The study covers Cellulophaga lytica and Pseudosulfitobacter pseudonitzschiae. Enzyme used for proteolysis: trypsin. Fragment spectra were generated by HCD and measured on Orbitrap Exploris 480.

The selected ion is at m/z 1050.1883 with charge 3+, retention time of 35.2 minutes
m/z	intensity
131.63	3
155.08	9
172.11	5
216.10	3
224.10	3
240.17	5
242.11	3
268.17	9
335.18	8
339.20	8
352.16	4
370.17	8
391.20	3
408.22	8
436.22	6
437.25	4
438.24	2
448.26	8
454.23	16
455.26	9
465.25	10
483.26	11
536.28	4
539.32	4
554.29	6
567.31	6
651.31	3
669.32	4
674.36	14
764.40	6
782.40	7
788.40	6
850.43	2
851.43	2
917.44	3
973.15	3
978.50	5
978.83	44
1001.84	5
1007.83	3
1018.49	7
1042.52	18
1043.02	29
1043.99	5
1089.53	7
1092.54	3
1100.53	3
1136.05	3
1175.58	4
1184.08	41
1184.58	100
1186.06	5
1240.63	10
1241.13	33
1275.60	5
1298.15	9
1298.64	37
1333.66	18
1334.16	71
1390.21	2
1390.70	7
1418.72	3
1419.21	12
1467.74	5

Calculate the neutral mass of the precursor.
The m/z less the proton mass (1.00728), all multiplied by 3, is 3147.543 Da.

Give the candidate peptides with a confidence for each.
* AGSPGIADLPADARPNEIQWATENPELGMK (confidence 99%)

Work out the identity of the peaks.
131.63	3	n/a
155.08	9	n/a
172.11	5	n/a
216.10	3	b3
224.10	3	internal-GSP-H2O
240.17	5	n/a
242.11	3	internal-GSP
268.17	9	internal-PGI
335.18	8	y3
339.20	8	internal-PGIA
352.16	4	b5-H2O
370.17	8	b5
391.20	3	n/a
408.22	8	n/a
436.22	6	n/a
437.25	4	n/a
438.24	2	n/a
448.26	8	y4
454.23	16	internal-PNEI
455.26	9	a6
465.25	10	b6-H2O
483.26	11	b6
536.28	4	b7-H2O
539.32	4	n/a
554.29	6	b7
567.31	6	internal-PGIADL
651.31	3	b8-H2O
669.32	4	b8
674.36	14	y6
764.40	6	b9-H2O
782.40	7	b9
788.40	6	y7
850.43	2	n/a
851.43	2	n/a
917.44	3	y8
973.15	3	n/a
978.50	5	n/a
978.83	44	n/a
1001.84	5	n/a
1007.83	3	n/a
1018.49	7	y9
1042.52	18	y18(2+)
1043.02	29	y18(2+)+i
1043.99	5	n/a
1089.53	7	y10
1092.54	3	n/a
1100.53	3	n/a
1136.05	3	n/a
1175.58	4	y21-NH3(2+)
1184.08	41	y21(2+)
1184.58	100	y21(2+)+i
1186.06	5	n/a
1240.63	10	y22(2+)
1241.13	33	n/a
1275.60	5	y11
1298.15	9	y23(2+)
1298.64	37	n/a
1333.66	18	y24(2+)
1334.16	71	n/a
1390.21	2	n/a
1390.70	7	n/a
1418.72	3	y26(2+)
1419.21	12	n/a
1467.74	5	n/a